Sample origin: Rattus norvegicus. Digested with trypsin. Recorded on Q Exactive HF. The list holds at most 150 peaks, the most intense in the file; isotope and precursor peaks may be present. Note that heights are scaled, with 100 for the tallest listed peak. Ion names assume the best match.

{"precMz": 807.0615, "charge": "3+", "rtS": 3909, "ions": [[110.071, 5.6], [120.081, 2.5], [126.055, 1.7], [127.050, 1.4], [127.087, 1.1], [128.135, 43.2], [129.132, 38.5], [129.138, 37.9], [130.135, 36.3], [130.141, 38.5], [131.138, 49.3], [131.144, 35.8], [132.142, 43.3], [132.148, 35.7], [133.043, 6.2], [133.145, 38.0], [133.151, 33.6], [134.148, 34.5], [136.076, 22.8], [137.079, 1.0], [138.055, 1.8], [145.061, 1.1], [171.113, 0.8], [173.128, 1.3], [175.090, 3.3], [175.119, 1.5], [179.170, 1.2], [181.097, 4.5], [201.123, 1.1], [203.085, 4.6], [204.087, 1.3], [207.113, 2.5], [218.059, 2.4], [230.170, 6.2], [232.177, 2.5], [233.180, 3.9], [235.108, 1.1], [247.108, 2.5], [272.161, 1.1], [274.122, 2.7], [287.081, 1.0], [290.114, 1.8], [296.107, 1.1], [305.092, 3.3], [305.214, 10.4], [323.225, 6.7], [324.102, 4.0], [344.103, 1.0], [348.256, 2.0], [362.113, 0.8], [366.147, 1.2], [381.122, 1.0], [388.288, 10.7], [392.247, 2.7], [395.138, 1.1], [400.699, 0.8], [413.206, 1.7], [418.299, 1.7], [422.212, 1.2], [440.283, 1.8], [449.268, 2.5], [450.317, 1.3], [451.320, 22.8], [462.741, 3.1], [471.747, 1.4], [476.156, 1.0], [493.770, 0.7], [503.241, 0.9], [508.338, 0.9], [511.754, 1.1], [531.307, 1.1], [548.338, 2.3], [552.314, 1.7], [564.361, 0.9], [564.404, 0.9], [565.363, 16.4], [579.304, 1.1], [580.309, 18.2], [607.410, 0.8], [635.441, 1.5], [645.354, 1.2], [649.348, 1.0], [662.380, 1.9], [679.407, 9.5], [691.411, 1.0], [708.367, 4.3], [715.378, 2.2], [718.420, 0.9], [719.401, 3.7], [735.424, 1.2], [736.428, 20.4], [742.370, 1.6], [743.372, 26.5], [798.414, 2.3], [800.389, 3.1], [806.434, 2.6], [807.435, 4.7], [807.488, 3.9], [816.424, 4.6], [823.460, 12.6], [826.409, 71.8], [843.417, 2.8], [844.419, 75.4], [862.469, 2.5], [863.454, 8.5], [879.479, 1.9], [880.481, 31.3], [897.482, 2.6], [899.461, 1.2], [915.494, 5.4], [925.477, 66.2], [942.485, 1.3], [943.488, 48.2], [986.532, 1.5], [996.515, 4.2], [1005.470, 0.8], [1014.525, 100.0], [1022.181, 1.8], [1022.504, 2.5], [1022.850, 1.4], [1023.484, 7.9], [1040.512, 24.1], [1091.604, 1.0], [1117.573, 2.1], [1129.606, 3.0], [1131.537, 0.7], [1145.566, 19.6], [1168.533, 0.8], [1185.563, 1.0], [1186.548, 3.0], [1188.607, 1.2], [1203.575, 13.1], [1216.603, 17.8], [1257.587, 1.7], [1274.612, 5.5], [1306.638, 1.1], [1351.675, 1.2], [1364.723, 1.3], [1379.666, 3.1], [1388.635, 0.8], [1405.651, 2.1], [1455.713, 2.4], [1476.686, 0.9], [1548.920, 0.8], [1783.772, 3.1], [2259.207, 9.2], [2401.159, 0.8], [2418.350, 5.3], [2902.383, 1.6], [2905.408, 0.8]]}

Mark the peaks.
ion	m/z
int. GS-H2O	127.05
tag reporter	128.14
tag reporter	129.13
tag reporter	129.14
tag reporter	130.14
tag reporter	130.14
tag reporter	131.14
tag reporter	131.14
tag reporter	132.14
tag reporter	132.15
imm(C(cam))	133.04
tag reporter	133.15
tag reporter	133.15
tag reporter	134.15
imm(Y)	136.08
imm(Y) iso1	137.08
int. GS	145.06
int. VA	171.11
int. TV-CO	173.13
int. AM-CO	175.09
int. TV	201.12
int. AM	203.09
int. AM iso1	204.09
int. AY-CO	207.11
int. C(+57.02)G	218.06
int. AY	235.11
int. TVA	272.16
int. AMA	274.12
int. C(+57.02)GS-H2O	287.08
int. YC(+57.02)-CO	296.11
int. C(+57.02)GS	305.09
whole tag	305.21
int. YC(+57.02)	324.10
int. C(+57.02)GSG	362.11
int. MAY	366.15
int. YC(+57.02)G	381.12
b1	392.25
int. AYC(+57.02)	395.14
b2	449.27
y1	451.32
y7-H2O^2+	511.75
y2-NH3	548.34
a3	552.31
y2	565.36
b3	580.31
y3-NH3	662.38
y3	679.41
a4	715.38
y4-H2O	718.42
y4-NH3	719.40
y4	736.43
b4	743.37
a5	816.42
y5	823.46
b5-H2O	826.41
b5	844.42
y6-H2O	862.47
y6-NH3	863.45
y6	880.48
a6	915.49
b6-H2O	925.48
b6	943.49
a7	986.53
b7-H2O	996.52
y16-H2O^2+	1005.47
b7	1014.53
y7-NH3	1023.48
y7	1040.51
a8	1117.57
b8	1145.57
y8-H2O	1185.56
y8-NH3	1186.55
a9	1188.61
y8	1203.58
b9	1216.60
y9-NH3	1257.59
y9	1274.61
a10	1351.68
b10	1379.67
y10-NH3	1388.64
y10	1405.65
y11	1476.69

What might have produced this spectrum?
(+304.21)-SGMYTVAMAYC(+57.02)GSGNNK(+304.21) (confidence 99%)

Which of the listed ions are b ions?
b1, b2, b3, b4, b5, b6, b7, b8, b9 and b10.

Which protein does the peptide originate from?
26S proteasome non-ATPase regulatory subunit 1 (Psmd1, O88761), residues 581 to 597.

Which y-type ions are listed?
y1, y2, y3, y4, y5, y6, y7, y8, y9, y10 and y11.

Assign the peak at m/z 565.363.
It is y2 at m/z 565.363: the last 2 residues (NK), charge 1+.